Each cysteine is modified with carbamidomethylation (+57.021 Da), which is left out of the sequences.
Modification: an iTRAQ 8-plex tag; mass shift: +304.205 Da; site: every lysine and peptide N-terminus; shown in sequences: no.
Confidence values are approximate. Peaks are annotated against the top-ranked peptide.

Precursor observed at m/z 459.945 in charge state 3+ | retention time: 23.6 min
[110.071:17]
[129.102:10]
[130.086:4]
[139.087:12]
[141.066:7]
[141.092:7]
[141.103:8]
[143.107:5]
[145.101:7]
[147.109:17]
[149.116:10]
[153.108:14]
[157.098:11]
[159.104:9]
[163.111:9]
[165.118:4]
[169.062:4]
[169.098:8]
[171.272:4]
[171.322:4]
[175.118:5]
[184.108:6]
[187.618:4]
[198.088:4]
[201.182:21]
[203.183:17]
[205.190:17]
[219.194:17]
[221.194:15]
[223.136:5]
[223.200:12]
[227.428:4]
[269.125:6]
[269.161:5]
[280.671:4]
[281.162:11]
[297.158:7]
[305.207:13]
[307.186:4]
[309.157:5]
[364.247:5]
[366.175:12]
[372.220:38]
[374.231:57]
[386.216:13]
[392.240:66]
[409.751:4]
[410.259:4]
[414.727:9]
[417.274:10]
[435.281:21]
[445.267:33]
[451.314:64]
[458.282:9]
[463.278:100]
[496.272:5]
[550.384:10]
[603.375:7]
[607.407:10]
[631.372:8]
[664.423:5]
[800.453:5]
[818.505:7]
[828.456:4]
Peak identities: 451.314 [y1 +K]; 550.384 [y2 +V]; 607.407 [y3 +G]; 664.423 [y4 +G]; 374.231 [y5++ +T[Dehydrated]]; 818.505 [y6 +A]; 409.751 [y6++]; 458.282 [y7++ +P]; 392.240 [b1 +S]; 463.278 [b2 +A]; 631.372 [b4 +PA]; 828.456 [b7 +T[Dehydrated]GG]; 445.267 [b2-H2O]; 364.247 [a1]; 435.281 [a2]; 603.375 [a4]; 800.453 [a7]; 129.102 [int. GV-CO]; 141.066 [int. T[Dehydrated]G]; 141.103 [int. AP-CO]; 157.098 [int. GV]; 169.098 [int. AP]; 269.125 [int. AT[Dehydrated]GG]; 366.175 [int. PAT[Dehydrated]GG]
First choice: SAPAT[Dehydrated]GGVK
Estimated confidence: highly likely, 90%
Not ruled out: -
Mods: dehydration on T5
Calculated mass: 1376.8237 Da
Measured neutral mass: 1376.813 Da
Order not fixed by the main ion series: none

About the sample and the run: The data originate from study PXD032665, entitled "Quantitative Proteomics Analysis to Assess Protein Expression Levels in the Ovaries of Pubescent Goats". The sample originates from Capra hircus. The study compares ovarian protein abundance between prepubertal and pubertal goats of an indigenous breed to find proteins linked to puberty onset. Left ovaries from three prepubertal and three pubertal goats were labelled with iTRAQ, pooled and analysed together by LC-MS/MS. Sample details: strain: Anhui white goat; material: ovary; itraq mix: prepubertal and pubertal ovaries. The peptides result from digestion with trypsin. Instrument | Q Exactive HF.